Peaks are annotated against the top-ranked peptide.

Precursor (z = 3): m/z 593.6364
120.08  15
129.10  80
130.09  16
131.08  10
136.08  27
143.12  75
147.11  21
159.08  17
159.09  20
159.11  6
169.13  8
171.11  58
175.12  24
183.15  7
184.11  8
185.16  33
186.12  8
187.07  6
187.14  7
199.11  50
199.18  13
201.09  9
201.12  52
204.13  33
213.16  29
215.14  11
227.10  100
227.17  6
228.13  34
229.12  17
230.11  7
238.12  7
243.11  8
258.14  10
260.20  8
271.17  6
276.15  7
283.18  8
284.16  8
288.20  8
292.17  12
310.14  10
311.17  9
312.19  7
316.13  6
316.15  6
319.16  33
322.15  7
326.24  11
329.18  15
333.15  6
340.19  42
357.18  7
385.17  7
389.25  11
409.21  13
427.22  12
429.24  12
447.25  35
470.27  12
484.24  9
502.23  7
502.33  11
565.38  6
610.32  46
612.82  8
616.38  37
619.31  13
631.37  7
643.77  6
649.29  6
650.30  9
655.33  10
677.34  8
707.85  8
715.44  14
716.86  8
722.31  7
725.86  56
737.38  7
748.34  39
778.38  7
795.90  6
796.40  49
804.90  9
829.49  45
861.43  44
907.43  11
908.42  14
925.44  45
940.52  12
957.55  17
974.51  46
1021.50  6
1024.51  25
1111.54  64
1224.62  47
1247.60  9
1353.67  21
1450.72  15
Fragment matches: int. PE 227.10, y1-H2O 129.10, a2 143.12, y9 1111.54, b2 171.11, y12^2 725.86, int. LS 201.12, int. TP 199.11, y6 796.40, y10 1224.62, y5 610.32, y7 925.44, int. PEL 340.19, y4 447.25, b3 228.13, y2 204.13, y3 319.16, Imm-Y 136.08, y8 1024.51, y11 1353.67, y1 147.11, Imm-W 159.09, int. VE 229.12, int. GT 159.08, y1-NH3 130.09, b4 329.18, y12 1450.72, y7-NH3 908.42, int. PELS 427.22, int. YK 292.17, y4-H2O 429.24, y7-H2O 907.43, int. PELSVE 655.33, int. GT-CO 131.08, y14^2 804.90, b4-H2O 311.17, y2-H2O 186.12, y10^2 612.82, y12-H2O^2 716.86, y11^2 677.34, int. GTPE 385.17, b8-H2O 737.38, y6-H2O 778.38, int. AGT 230.11, int. SVEW 502.23, y14-H2O^2 795.90, int. SVE 316.15, int. EW 316.13
Best match: VAGTPELSVEWYKDGK (confidence 99%)
Chemical formula: C81H123N19O26
Calculated monoisotopic mass: 1777.8887 Da
Mass error: -0.7 ppm
Intensity explained: 65%
Protein's organism: Homo sapiens
Measured neutral mass: 1777.887 Da

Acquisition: Species of origin: Homo sapiens. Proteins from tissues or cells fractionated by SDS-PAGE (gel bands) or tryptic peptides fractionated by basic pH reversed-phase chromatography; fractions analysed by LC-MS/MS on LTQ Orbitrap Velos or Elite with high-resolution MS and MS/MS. Conditions of this sample: clinical group: histologically normal; time: fetal; material: heart; extract: basic reversed-phase peptide fractionation; method: basic reversed-phase fractionation, LTQ Orbitrap Elite; fraction: 03. Digestion protease: trypsin. MS2 fragmentation method: HCD.